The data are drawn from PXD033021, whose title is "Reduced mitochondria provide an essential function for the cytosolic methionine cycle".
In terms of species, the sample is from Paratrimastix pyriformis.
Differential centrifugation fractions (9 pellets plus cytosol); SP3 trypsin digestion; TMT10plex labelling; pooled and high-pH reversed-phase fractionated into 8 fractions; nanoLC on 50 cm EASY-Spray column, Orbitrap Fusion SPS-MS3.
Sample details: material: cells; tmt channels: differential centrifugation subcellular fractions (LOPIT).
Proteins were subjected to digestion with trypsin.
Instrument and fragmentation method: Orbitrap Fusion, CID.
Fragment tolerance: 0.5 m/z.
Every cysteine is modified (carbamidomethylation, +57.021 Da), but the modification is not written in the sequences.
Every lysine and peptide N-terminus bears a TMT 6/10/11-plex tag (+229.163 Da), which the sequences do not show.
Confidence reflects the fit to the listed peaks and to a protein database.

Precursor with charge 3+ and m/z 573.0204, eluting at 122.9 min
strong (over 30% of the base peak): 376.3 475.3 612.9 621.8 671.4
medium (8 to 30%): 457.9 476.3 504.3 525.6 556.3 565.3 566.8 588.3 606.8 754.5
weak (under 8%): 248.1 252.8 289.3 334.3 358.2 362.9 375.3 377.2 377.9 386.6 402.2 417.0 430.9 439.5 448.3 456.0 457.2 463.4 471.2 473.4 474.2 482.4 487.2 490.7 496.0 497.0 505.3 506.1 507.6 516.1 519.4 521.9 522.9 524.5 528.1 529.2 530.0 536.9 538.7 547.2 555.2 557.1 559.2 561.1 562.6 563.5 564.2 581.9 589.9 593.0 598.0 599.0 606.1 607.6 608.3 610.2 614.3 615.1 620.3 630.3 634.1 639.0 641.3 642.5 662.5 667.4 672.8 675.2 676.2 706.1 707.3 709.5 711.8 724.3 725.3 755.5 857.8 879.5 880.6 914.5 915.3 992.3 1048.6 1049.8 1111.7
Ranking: {"NIALLCQSLVK": "near certain, 99%"}
Mods: only the fixed ones | Calculated monoisotopic mass: 1716.0374 Da | Explained intensity: 61% | Protein's organism: Paratrimastix pyriformis | Residues the ladder does not order: N1-L4, Q7-S8
Assignments: 376.3 = y1 | 475.3 = y2 | 588.3 = y3 | 641.3 = b4 | 754.5 = b5 | 914.5 = b6 | 457.9 = b6²⁺ | 565.3 = b8²⁺ | 621.8 = b9²⁺ | 671.4 = b10²⁺ | 556.3 = b8-H2O²⁺ | 612.9 = b9-H2O²⁺ | 377.2 = y1 isotope | 476.3 = y2 isotope | 642.5 = b4 isotope | 755.5 = b5 isotope